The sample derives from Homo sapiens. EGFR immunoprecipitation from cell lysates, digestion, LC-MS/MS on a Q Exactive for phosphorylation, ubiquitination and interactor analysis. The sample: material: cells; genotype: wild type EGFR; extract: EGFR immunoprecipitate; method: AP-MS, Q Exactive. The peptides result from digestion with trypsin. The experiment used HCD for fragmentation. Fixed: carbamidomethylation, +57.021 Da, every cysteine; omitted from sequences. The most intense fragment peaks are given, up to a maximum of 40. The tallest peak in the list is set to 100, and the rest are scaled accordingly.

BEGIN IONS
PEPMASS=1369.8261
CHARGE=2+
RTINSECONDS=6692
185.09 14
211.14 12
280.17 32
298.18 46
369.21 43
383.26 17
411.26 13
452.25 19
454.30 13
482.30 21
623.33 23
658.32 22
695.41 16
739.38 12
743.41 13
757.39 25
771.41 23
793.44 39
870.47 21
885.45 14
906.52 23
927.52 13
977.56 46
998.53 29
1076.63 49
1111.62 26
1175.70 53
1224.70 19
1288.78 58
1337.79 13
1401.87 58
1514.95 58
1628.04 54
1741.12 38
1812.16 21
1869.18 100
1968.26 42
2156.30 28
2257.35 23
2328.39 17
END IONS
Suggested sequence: IPSIATGMVGALLLLLVVALGIGLFMR, 99%
Modified residues: none; Calculated monoisotopic mass: 2737.6366 Da; Error: +0.4 ppm; Matched intensity: 90%; From protein: Epidermal growth factor receptor (EGFR, P00533); Protein positions: 643-669; Species: Homo sapiens; Precursor neutral mass: 2737.638 Da
Interpreted peaks:
185.09 internal PS
211.14 b2+
280.17 b3-H2O+
298.18 b3+
369.21 internal PSIA
383.26 a4+
411.26 b4+
454.30 a5+
482.30 b5+
623.33 y5+
743.41 a8+
771.41 b8+
793.44 y7+
870.47 b9+
906.52 y8+
977.56 y9+
998.53 b11+
1076.63 y10+
1111.62 b12+
1175.70 y11+
1224.70 b13+
1288.78 y12+
1337.79 b14+
1401.87 y13+
1514.95 y14+
1628.04 y15+
1741.12 y16+
1812.16 y17+
1869.18 y18+
1968.26 y19+
2156.30 y21+
2257.35 y22+
2328.39 y23+